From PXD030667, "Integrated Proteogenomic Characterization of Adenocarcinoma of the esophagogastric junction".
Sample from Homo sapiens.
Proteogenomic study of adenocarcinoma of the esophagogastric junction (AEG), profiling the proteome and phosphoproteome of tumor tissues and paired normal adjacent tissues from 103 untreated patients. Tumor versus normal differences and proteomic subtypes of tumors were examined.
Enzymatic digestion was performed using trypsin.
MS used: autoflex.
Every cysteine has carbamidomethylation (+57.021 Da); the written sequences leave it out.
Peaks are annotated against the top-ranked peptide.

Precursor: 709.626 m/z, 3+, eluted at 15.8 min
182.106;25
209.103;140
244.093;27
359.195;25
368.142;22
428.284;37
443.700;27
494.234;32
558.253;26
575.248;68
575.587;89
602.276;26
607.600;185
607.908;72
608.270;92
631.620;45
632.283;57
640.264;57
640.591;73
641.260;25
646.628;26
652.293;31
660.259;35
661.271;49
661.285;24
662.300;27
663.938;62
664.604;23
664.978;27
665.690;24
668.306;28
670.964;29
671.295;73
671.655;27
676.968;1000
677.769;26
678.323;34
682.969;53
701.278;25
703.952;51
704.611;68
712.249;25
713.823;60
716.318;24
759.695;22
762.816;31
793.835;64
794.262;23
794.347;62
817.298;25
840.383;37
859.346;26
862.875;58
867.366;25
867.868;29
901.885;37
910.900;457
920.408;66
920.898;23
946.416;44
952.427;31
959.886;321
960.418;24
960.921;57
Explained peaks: prec-98^3+ 676.968 | y15-98^2+ 910.900 | y15^2+ 959.886 | b2 209.103 | y14^3+ 607.908 | y13-98^2+ 793.835 | y16^3+ 663.938 | y12-98^2+ 713.823 | y15^3+ 640.264 | prec-17^3+ 703.952 | y16-98^2+ 946.416 | y7-17 840.383 | y12^2+ 762.816 | int. QD 244.093 | y9^2+ 558.253 | b6 716.318
Best match: HAPHCLS[Phospho]EEEGEQDRPR, probability 90%
Mods: phosphorylation on S7; Chemical formula: C82H128N29O34PS; Calculated mass: 2125.8637 Da; Intensity explained: 55%; Backbone bonds with an ion: 6 of 16; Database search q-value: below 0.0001; From protein: DnaJ homolog subfamily B member 6 (DNAJB6, O75190); Location: 271-287; Taxon: Homo sapiens; Order taken from the database: H4-C5, S7-E8, E9-R17